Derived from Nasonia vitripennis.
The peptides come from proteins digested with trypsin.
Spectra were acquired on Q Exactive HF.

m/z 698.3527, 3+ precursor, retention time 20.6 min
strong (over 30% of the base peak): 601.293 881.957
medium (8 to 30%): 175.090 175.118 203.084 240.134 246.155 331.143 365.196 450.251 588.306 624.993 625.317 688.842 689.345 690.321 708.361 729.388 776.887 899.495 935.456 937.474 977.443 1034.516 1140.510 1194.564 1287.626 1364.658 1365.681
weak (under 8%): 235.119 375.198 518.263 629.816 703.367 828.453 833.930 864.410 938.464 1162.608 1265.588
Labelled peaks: 175.118 [y(1)+], 246.155 [y(2)+], 375.198 [y(3)+], 601.293 [y(5)+], 729.388 [y(6)+], 365.196 [y(6)++], 828.453 [y(7)+], 899.495 [y(8)+], 450.251 [y(8)++], 1287.626 [y(12)+], 708.361 [y(13)++], 776.887 [y(14)++], 881.957 [y(16)++], 588.306 [y(16)+++], 203.084 [b(2)+], 331.143 [b(3)+], 1194.564 [b(11)+], 1265.588 [b(12)+], 1364.658 [b(13)+], 937.474 [y(17)-NH3++], 175.090 [a(2)+]
Candidate: AMQPIHKDASDAVKPEEAR, probability 99%
Molecular formula: C88H145N27O30S; Calculated monoisotopic mass: 2092.0371 Da; Mass error: -0.4 ppm; Bonds covered: 12 of 18; Protein match: Apolipophorins (100120378, A0A7M7G5E8); Location: 299-317; Organism: Nasonia vitripennis; Order not shown by the fragments: A1-M2, P4-I5, D8-D11, P15-E16